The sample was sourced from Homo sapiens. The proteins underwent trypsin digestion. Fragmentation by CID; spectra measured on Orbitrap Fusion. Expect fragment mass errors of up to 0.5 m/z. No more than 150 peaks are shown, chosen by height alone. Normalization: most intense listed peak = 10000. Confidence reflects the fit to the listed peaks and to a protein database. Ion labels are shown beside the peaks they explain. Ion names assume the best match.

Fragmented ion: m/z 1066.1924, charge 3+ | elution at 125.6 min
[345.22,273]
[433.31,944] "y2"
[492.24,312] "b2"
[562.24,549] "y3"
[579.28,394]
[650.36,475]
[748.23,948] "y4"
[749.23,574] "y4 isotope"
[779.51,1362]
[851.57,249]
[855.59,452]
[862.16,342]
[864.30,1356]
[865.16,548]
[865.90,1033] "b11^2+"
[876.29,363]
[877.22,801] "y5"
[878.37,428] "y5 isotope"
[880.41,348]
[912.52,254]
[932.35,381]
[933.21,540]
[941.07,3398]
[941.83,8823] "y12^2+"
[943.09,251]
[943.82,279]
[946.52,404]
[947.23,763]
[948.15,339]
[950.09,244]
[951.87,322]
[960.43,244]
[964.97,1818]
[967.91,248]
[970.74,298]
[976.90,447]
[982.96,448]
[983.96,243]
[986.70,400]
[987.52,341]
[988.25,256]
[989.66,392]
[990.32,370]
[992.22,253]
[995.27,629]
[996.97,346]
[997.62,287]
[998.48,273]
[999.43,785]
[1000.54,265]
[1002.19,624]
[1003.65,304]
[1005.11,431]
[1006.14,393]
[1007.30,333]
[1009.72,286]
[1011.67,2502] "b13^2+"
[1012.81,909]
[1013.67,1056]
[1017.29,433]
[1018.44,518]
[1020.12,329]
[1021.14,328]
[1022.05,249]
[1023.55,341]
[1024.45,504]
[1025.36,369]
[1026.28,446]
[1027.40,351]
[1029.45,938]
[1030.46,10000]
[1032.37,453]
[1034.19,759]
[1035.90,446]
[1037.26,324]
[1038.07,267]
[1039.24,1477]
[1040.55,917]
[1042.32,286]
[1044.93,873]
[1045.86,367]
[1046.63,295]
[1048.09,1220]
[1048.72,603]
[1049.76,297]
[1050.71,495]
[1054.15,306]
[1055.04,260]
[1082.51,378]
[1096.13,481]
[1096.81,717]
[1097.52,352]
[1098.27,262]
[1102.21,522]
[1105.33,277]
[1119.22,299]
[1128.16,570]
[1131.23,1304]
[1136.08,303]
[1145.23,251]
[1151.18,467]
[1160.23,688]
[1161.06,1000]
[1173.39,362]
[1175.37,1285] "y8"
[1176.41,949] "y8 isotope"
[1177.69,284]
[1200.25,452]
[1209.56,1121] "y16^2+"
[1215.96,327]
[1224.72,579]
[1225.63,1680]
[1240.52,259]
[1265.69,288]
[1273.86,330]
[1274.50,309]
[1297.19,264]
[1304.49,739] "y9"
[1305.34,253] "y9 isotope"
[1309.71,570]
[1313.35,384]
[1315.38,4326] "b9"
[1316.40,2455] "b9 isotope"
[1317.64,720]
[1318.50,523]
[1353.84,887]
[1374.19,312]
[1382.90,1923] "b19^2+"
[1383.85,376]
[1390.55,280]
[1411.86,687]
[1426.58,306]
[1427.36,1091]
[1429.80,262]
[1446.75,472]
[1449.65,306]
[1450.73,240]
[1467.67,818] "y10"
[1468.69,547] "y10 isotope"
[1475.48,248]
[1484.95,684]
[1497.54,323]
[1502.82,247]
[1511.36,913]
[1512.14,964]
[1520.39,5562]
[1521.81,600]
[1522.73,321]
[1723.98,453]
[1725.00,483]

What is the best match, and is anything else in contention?
[+229.1629]-DFSAEYEEDGK[+229.1629]YEGLQEWEGK[+229.1629]
ID confidence: near certain
Lower-ranked matches: none found